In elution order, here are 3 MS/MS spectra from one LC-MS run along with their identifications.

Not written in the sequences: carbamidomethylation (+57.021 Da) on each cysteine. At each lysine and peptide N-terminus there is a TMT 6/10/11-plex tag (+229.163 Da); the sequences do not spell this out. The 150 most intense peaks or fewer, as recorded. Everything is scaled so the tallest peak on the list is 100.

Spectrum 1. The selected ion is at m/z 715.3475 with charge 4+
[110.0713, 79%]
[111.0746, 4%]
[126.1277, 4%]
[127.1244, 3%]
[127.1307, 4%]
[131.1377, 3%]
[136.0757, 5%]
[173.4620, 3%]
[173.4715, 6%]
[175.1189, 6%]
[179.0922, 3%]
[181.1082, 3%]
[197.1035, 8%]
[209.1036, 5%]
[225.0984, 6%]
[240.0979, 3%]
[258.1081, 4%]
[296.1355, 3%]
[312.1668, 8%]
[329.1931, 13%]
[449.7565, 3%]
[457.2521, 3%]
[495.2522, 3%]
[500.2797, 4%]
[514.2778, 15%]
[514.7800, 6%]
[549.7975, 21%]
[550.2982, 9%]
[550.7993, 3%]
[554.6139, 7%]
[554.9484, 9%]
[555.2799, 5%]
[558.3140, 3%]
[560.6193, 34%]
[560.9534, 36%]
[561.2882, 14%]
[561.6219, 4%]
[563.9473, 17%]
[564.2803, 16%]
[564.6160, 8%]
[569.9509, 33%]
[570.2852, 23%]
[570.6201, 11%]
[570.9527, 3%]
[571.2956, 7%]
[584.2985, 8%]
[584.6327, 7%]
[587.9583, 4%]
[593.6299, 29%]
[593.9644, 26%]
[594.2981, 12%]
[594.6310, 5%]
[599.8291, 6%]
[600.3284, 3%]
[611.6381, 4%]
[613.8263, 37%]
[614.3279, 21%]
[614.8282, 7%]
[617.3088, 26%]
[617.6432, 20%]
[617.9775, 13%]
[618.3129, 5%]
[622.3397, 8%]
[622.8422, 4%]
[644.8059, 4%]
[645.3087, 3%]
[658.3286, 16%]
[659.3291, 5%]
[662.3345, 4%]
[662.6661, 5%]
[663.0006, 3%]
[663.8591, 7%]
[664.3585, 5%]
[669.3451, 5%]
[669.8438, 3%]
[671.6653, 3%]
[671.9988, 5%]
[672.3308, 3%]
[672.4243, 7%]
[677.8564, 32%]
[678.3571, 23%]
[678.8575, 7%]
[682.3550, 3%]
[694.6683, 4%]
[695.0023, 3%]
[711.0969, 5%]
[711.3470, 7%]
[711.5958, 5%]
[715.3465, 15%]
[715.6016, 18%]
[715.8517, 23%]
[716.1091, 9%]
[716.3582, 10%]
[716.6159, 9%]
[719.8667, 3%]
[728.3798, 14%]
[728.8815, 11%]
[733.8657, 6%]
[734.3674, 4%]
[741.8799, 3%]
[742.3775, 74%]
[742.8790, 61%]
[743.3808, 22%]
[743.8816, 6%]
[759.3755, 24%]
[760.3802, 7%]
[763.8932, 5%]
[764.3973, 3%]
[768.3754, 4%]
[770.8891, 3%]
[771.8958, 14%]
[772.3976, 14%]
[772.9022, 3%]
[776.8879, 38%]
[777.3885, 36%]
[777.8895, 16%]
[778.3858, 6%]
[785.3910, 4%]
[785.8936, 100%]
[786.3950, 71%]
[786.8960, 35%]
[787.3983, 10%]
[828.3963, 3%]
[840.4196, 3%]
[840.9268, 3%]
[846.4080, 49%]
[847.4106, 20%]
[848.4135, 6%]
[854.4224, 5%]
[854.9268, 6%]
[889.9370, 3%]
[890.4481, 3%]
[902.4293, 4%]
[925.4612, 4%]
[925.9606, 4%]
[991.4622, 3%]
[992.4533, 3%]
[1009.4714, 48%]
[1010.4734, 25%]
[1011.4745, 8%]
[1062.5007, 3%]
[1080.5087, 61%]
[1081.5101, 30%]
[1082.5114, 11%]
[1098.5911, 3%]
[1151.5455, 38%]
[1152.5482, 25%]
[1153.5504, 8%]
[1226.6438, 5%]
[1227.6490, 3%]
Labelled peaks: 175.1189 y_1, 329.1931 y_3, 457.2521 y_4, 571.2956 y_5, 658.3286 y_6, 759.3755 y_7, 846.4080 y_8, 1009.4714 y_9, 1080.5087 y_10, 1151.5455 y_11, 644.8059 y_12^2, 449.7565 b_5^2, 514.2778 b_6^2, 1098.5911 b_7, 549.7975 b_7^2, 1226.6438 b_8, 613.8263 b_8^2, 677.8564 b_9^2, 742.3775 b_10^2, 785.8936 b_11^2, 854.4224 b_12^2, 569.9509 b_12^3, 889.9370 b_13^2, 593.6299 b_13^3, 925.4612 b_14^2, 617.3088 b_14^3, 671.6653 b_15^3, 312.1668 y_3-17, 828.3963 y_8-18, 991.4622 y_9-18, 992.4533 y_9-17, 1062.5007 y_10-18, 669.3451 b_9-17^2, 733.8657 b_10-17^2, 776.8879 b_11-18^2, 711.0969 parent-17^4, 715.3465 parent^4, 181.1082 internal-HA-28, 197.1035 internal-SH-28, 209.1036 internal-HA, 225.0984 internal-SH, 240.0979 internal-QE-18, 258.1081 internal-QE, 296.1355 internal-SHA, 110.0713 H immonium, 136.0757 Y immonium, 126.1277 reporter, 127.1244 reporter, 127.1307 reporter, 131.1377 reporter, 111.0746 H immonium isotope, 514.7800 b_6^2 isotope, 550.2982 b_7^2 isotope, 550.7993 b_7^2 2nd isotope, 570.2852 b_12^3 isotope, 570.6201 b_12^3 2nd isotope, 570.9527 b_12^3 3rd isotope, 593.9644 b_13^3 isotope, 594.2981 b_13^3 2nd isotope, 594.6310 b_13^3 3rd isotope, 614.3279 b_8^2 isotope, 614.8282 b_8^2 2nd isotope, 617.6432 b_14^3 isotope, 617.9775 b_14^3 2nd isotope, 618.3129 b_14^3 3rd isotope, 645.3087 y_12^2 isotope, 659.3291 y_6 isotope, 669.8438 b_9-17^2 isotope, 671.9988 b_15^3 isotope, 672.3308 b_15^3 2nd isotope, 678.3571 b_9^2 isotope, 678.8575 b_9^2 2nd isotope, 711.3470 parent-17^4 isotope, 711.5958 parent-17^4 2nd isotope, 715.6016 parent^4 isotope, 715.8517 parent^4 2nd isotope, 716.1091 parent^4 3rd isotope, 734.3674 b_10-17^2 isotope, 742.8790 b_10^2 isotope, 743.3808 b_10^2 2nd isotope, 743.8816 b_10^2 3rd isotope, 760.3802 y_7 isotope, 777.3885 b_11-18^2 isotope, 777.8895 b_11-18^2 2nd isotope, 778.3858 b_11-18^2 3rd isotope, 786.3950 b_11^2 isotope, 786.8960 b_11^2 2nd isotope, 787.3983 b_11^2 3rd isotope, 847.4106 y_8 isotope, 848.4135 y_8 2nd isotope, 854.9268 b_12^2 isotope, 925.9606 b_14^2 isotope, 1010.4734 y_9 isotope, 1011.4745 y_9 2nd isotope, 1081.5101 y_10 isotope, 1082.5114 y_10 2nd isotope, 1152.5482 y_11 isotope, 1153.5504 y_11 2nd isotope, 1227.6490 b_8 isotope
Possible peptides:
* RQQQQEAQQESHAAYSTSNQPGR [99%]
Modifications: only the fixed ones; Formula: C113[13C]4H185N40[15N]O43; Theoretical neutral mass: 2857.3654 Da; Stretches of unproven order: R1-Q5, P21-G22

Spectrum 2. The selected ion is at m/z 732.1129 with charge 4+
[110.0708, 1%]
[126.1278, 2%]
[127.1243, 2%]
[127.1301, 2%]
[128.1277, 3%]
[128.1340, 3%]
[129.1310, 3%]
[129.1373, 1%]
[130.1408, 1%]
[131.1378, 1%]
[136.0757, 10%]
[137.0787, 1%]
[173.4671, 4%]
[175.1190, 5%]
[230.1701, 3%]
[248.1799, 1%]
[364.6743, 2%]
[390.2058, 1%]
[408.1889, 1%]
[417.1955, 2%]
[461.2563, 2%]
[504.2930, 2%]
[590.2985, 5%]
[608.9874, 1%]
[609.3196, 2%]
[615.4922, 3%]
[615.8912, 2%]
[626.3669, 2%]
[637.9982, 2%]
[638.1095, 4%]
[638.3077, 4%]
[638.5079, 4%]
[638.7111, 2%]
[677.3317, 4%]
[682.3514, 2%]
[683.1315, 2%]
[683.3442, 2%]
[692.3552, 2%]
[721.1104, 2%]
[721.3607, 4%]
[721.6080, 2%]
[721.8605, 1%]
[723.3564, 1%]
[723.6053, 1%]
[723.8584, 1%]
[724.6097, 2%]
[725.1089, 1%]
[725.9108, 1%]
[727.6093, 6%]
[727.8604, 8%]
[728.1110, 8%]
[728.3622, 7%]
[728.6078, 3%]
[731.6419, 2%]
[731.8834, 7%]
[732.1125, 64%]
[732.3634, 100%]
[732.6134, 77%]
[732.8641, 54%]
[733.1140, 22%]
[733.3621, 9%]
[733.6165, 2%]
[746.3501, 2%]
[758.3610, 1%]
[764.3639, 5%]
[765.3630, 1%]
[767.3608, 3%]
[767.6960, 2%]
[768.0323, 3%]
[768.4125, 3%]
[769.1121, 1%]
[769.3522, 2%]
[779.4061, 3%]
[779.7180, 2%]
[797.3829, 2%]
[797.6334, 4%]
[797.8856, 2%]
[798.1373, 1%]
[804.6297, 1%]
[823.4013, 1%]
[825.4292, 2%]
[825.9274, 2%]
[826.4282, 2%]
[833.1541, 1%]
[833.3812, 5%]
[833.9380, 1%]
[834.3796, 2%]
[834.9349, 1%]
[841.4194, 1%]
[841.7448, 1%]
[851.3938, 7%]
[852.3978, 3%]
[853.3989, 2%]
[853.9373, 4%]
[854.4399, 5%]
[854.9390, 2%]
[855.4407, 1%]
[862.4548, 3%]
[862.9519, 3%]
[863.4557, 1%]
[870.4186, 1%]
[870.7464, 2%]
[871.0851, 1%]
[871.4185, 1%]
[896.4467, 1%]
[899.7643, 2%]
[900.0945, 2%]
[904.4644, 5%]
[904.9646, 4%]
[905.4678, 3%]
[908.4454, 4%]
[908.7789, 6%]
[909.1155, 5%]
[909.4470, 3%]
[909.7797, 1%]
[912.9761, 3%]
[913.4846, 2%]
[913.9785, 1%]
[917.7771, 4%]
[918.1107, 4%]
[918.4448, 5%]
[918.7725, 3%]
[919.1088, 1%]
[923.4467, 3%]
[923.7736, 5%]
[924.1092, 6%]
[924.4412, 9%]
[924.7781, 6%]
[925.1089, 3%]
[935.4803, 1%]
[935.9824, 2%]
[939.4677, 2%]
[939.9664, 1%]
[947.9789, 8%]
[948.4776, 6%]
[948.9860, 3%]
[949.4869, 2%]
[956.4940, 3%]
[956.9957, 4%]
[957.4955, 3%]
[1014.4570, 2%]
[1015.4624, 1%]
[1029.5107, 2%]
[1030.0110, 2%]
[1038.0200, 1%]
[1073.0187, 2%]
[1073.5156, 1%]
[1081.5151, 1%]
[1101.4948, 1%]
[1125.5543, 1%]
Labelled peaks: 175.1190 y_1, 626.3669 y_6, 504.2930 y_9^2, 833.9380 y_15^2, 862.4548 y_16^2, 912.9761 y_17^2, 608.9874 y_17^3, 956.4940 y_18^2, 637.9982 y_18^3, 1038.0200 y_19^2, 692.3552 y_19^3, 721.3607 y_20^3, 870.4186 y_25^3, 461.2563 b_3, 590.2985 b_4, 677.3317 b_5, 764.3639 b_6, 851.3938 b_7, 1014.4570 b_8, 1101.4948 b_9, 767.3608 b_20^3, 917.7771 b_25^3, 768.4125 y_14-17^2, 825.4292 y_15-17^2, 853.9373 y_16-17^2, 904.4644 y_17-17^2, 947.9789 y_18-17^2, 1029.5107 y_19-17^2, 1073.0187 y_20-17^2, 746.3501 b_6-18, 823.4013 a_7, 727.6093 parent-18^4, 727.8604 parent-17^4, 732.1125 parent^4, 136.0757 Y immonium, 230.1701 whole tag, 126.1278 reporter, 127.1243 reporter, 127.1301 reporter, 128.1277 reporter, 128.1340 reporter, 129.1310 reporter, 129.1373 reporter, 130.1408 reporter, 131.1378 reporter, 137.0787 Y immonium isotope, 609.3196 y_17^3 isotope, 728.1110 parent-17^4 isotope, 728.3622 parent-17^4 2nd isotope, 728.6078 parent-17^4 3rd isotope, 732.3634 parent^4 isotope, 732.6134 parent^4 2nd isotope, 732.8641 parent^4 3rd isotope, 765.3630 b_6 isotope, 767.6960 b_20^3 isotope, 768.0323 b_20^3 2nd isotope, 825.9274 y_15-17^2 isotope, 826.4282 y_15-17^2 2nd isotope, 852.3978 b_7 isotope, 853.3989 b_7 2nd isotope, 854.4399 y_16-17^2 isotope, 854.9390 y_16-17^2 2nd isotope, 855.4407 y_16-17^2 3rd isotope, 862.9519 y_16^2 isotope, 863.4557 y_16^2 2nd isotope, 870.7464 y_25^3 isotope, 871.0851 y_25^3 2nd isotope, 871.4185 y_25^3 3rd isotope, 904.9646 y_17-17^2 isotope, 905.4678 y_17-17^2 2nd isotope, 913.4846 y_17^2 isotope, 913.9785 y_17^2 2nd isotope, 918.1107 b_25^3 isotope, 918.4448 b_25^3 2nd isotope, 918.7725 b_25^3 3rd isotope, 948.4776 y_18-17^2 isotope, 948.9860 y_18-17^2 2nd isotope, 949.4869 y_18-17^2 3rd isotope, 956.9957 y_18^2 isotope, 957.4955 y_18^2 2nd isotope, 1015.4624 b_8 isotope, 1030.0110 y_19-17^2 isotope, 1073.5156 y_20-17^2 isotope
Possible peptides:
* SSGESSSYSTGNSNTSRPQRPTGPVR [99%]
Modifications: only the fixed ones; Formula: C115[13C]4H194N39[15N]O46; Theoretical neutral mass: 2924.4175 Da; Stretches of unproven order: S2-G3, N12-R17, P18-R20, P21-V25

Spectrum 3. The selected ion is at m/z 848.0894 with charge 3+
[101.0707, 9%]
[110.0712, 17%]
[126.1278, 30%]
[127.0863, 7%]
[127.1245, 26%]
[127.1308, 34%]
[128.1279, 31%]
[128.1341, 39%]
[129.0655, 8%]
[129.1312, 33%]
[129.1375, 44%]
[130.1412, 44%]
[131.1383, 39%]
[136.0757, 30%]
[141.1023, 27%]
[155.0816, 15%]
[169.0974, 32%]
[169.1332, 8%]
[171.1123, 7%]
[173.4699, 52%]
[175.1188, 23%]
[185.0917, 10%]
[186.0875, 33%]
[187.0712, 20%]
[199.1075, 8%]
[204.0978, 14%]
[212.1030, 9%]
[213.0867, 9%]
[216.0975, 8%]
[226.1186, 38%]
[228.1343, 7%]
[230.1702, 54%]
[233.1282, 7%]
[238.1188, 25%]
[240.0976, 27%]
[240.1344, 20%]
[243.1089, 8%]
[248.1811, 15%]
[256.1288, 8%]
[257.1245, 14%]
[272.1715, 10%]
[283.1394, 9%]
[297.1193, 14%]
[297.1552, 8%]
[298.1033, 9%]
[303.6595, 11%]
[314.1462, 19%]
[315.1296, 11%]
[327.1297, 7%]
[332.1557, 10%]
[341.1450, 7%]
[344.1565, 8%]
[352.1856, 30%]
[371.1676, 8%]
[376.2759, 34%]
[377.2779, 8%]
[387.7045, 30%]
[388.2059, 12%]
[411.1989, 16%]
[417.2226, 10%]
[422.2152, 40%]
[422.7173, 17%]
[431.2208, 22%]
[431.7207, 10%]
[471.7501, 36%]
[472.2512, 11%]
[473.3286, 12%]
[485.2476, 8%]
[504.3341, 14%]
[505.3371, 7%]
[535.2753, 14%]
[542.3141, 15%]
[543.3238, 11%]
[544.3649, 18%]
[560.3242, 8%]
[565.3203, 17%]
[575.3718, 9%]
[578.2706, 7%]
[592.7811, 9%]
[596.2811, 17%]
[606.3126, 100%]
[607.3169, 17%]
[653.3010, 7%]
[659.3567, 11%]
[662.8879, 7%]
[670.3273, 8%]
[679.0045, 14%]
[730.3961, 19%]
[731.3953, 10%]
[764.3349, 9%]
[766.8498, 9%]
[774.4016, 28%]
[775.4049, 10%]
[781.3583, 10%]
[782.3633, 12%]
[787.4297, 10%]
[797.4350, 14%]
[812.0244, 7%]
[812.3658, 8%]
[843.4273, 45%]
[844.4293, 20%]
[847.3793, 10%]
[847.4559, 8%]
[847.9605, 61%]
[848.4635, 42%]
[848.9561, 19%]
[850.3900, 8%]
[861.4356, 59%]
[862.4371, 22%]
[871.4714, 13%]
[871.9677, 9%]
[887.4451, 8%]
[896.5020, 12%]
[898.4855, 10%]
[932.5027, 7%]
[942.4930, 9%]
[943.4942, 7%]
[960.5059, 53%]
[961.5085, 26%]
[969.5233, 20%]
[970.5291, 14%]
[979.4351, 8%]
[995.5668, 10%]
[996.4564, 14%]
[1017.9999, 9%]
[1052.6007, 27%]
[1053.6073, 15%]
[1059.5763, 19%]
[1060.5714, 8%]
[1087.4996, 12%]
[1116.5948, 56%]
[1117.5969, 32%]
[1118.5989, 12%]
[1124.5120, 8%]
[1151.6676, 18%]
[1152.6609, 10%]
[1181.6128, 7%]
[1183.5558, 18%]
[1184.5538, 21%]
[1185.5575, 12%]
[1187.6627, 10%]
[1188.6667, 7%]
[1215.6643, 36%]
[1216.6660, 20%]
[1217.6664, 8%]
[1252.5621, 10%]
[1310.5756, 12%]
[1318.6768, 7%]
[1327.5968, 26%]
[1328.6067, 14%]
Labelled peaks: 204.0978 y_2, 332.1557 y_3, 1327.5968 y_13, 535.2753 b_3, 606.3126 b_4, 774.4016 b_6, 861.4356 b_7, 960.5059 b_8, 1059.5763 b_9, 1116.5948 b_10, 1215.6643 b_11, 186.0875 y_2-18, 187.0712 y_2-17, 314.1462 y_3-18, 315.1296 y_3-17, 1310.5756 y_13-17, 542.3141 b_4-64, 797.4350 b_7-64, 843.4273 b_7-18, 896.5020 b_8-64, 942.4930 b_8-18, 995.5668 b_9-64, 1052.6007 b_10-64, 1151.6676 b_11-64, 932.5027 a_8, 1187.6627 a_11, 238.1188 internal-PAS-18, 240.1344 internal-APA, 243.1089 internal-GQG, 256.1288 internal-PAS, 283.1394 internal-PQG, 344.1565 internal-QSQ, 371.1676 internal-QGQG, 411.1989 internal-PQGQ, 596.2811 internal-PQGQGQ, 101.0707 Q immonium, 230.1702 whole tag, 126.1278 reporter, 127.1245 reporter, 127.1308 reporter, 128.1279 reporter, 128.1341 reporter, 129.1312 reporter, 129.1375 reporter, 130.1412 reporter, 131.1383 reporter, 607.3169 b_4 isotope, 775.4049 b_6 isotope, 844.4293 b_7-18 isotope, 862.4371 b_7 isotope, 943.4942 b_8-18 isotope, 961.5085 b_8 isotope, 1053.6073 b_10-64 isotope, 1060.5714 b_9 isotope, 1117.5969 b_10 isotope, 1118.5989 b_10 2nd isotope, 1152.6609 b_11-64 isotope, 1188.6667 a_11 isotope, 1216.6660 b_11 isotope, 1217.6664 b_11 2nd isotope, 1328.6067 y_13 isotope
Possible peptides:
* GTM[Oxidation]APASVVGVPQGQGQGQSQQQG [90%]
Modifications: oxidation on M3; Formula: C101[13C]4H173N32[15N]O38S; Theoretical neutral mass: 2541.2445 Da; Stretches of unproven order: G1-M3, P5-A6, P12-Q21, Q23-G24

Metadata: Sample from Thermochaetoides thermophila. Mycelium ground in liquid nitrogen, phenol extraction, trypsin digestion, TMT-10plex labelling, high-pH reversed-phase fractionation; HILIC glycopeptide enrichment with PNGase F deglycosylation; nanoLC-MS/MS data-dependent acquisition on Orbitrap. Experimental condition: strain: CGMCC 3.17990; material: mycelium; medium: CCM medium; time: 3 days growth; temperature: 30, 50 and 55 °C mixed in one TMT set; fraction: 1. Enzymatic digestion was performed using trypsin. Peptides were fragmented with HCD and the spectra were recorded on Q Exactive Plus.